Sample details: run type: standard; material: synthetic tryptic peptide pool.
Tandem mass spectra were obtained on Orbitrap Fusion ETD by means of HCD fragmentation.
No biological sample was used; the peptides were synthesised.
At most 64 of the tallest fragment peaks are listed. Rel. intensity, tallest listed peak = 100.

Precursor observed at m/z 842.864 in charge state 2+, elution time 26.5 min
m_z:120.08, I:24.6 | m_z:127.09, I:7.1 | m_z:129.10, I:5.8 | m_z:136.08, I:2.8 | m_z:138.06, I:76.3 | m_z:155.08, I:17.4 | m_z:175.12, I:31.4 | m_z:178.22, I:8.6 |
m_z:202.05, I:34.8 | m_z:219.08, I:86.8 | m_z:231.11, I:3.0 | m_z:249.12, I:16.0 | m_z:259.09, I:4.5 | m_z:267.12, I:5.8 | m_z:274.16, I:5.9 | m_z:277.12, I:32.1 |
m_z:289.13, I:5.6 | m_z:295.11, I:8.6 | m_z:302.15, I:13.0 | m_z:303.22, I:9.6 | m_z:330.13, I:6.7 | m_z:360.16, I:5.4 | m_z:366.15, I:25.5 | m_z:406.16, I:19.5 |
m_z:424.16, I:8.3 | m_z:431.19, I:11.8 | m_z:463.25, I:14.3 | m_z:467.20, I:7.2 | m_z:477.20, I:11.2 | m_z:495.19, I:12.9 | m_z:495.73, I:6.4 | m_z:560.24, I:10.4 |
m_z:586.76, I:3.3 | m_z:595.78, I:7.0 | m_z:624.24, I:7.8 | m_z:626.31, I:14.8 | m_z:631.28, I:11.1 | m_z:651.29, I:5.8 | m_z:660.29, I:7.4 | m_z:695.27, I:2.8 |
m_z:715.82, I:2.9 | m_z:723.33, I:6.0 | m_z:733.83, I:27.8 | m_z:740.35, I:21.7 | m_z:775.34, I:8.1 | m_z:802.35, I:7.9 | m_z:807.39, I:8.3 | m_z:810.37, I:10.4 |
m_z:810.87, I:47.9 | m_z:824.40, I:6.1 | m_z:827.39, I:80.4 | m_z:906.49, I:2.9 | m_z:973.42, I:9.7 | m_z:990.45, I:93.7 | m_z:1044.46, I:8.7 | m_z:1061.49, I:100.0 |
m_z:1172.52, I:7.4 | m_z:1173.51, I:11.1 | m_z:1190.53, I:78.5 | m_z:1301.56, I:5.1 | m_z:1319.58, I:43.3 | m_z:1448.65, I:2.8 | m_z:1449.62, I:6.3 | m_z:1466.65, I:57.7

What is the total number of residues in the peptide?
Its length is 13 residues.

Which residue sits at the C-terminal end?
R = arginine.

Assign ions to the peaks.
175.12 [y1 +R]; 303.22 [y2 +K]; 463.25 [y3 +C[Carbamidomethyl]]; 626.31 [y4 +Y]; 740.35 [y5 +N]; 827.39 [y6 +S]; 990.45 [y7 +Y]; 495.73 [y7++]; 1061.49 [y8 +A]; 1190.53 [y9 +E]; 595.78 [y9++]; 1319.58 [y10 +E]; 660.29 [y10++]; 1466.65 [y11 +F]; 733.83 [y11++]; 219.08 [b2 +AM[Oxidation]]; 366.15 [b3 +F]; 495.19 [b4 +E]; 624.24 [b5 +E]; 695.27 [b6 +A]; 723.33 [y5-NH3]; 810.37 [y6-NH3]; 973.42 [y7-NH3]; 1044.46 [y8-NH3]; 1172.52 [y9-H2O]; 1173.51 [y9-NH3]; 586.76 [y9-H2O++]; 1301.56 [y10-H2O]; 651.29 [y10-H2O++]; 1449.62 [y11-NH3]; 155.08 [b2-CH4SO]; 302.15 [b3-CH4SO]; 431.19 [b4-CH4SO]; 560.24 [b5-CH4SO]; 631.28 [b6-CH4SO]; 467.20 [a4]; 810.87 [precursor-CH4SO++]; 249.12 [int(FE-CO)]; 259.09 [int(EE)]; 267.12 [int(M[Oxidation]F-CO)]; 277.12 [int(FE)]; 289.13 [int(C[Carbamidomethyl]K)]; 295.11 [int(M[Oxidation]F)]; 330.13 [int(EEA)]; 406.16 [int(FEE)]; 424.16 [int(M[Oxidation]FE)]; 477.20 [int(FEEA)]; 120.08 [F immonium]; 136.08 [Y immonium]

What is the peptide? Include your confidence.
AM[Oxidation]FEEAYSNYC[Carbamidomethyl]KR, 99%

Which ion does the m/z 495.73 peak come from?
m/z: 495.73 | Ion: y7++ | Description: the last 7 residues (YSNYCKR), charge 2+